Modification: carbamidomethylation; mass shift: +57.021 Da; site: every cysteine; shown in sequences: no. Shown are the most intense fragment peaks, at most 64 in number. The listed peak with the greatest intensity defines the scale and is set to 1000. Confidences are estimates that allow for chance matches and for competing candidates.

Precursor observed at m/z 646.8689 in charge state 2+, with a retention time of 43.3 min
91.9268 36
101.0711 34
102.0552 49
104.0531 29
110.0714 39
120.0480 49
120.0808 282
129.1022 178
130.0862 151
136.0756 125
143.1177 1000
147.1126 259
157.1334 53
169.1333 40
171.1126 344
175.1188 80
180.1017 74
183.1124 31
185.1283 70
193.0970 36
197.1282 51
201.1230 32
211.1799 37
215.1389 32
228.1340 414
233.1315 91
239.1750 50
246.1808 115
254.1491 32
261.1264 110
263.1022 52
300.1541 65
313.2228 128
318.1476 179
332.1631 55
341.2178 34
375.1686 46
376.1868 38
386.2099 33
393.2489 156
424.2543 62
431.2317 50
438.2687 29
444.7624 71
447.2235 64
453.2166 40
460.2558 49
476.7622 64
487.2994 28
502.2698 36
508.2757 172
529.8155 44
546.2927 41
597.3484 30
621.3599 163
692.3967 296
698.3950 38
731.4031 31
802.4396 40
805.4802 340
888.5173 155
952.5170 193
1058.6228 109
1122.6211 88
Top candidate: GIGLM(ox)LAIDFVK
Est. probability: 99%
PTMs: oxidation on M5
Intensity explained: 81%
Bonds covered: 10 of 11
Protein match: 4-aminobutyrate aminotransferase (COPRO5265_1072, B5Y9D6)
Residues: 366-377
Taxon: Coprothermobacter proteolyticus
Residues whose order the peaks leave open: G1-I2
Peak identities:
- a2, 143.1177
- b3, 228.1340
- b2, 171.1126
- y7, 805.4802
- y6, 692.3967
- immonium F, 120.0808
- y1, 147.1126
- y8, 952.5170
- GLM(ox) internal, 318.1476
- y1-H2O, 129.1022
- y4, 508.2757
- y5, 621.3599
- y3, 393.2489
- y8-CH4SO, 888.5173
- y1-NH3, 130.0862
- a4, 313.2228
- y2, 246.1808
- LM(ox) internal, 261.1264
- y10-CH4SO, 1058.6228
- LM(ox)-CO internal, 233.1315
- y10, 1122.6211
- y8-CH4SO^2+, 444.7624
- LA internal, 185.1283
- AID internal, 300.1541
- y8^2+, 476.7622
- AIDF internal, 447.2235
- b5-CH4SO, 424.2543
- M(ox)LA internal, 332.1631
- LA-CO internal, 157.1334
- DF internal, 263.1022
- IGLM(ox) internal, 431.2317
- IDF internal, 376.1868
- b4, 341.2178
- immonium M, 104.0531

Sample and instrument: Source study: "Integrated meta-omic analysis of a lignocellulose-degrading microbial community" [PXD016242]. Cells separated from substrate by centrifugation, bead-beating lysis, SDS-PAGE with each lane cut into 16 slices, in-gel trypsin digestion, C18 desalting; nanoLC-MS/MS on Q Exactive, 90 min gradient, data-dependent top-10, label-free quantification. Sample details: organism: SEM1b microbial consortium (Ruminiclostridium thermocellum, Coprothermobacter proteolyticus, Methanothermobacter thermautotrophicus and others); material: cells from culture; medium: spruce cellulose medium; time: 18 h. Proteins were digested with trypsin. Fragmentation was carried out by HCD, with Q Exactive as the instrument.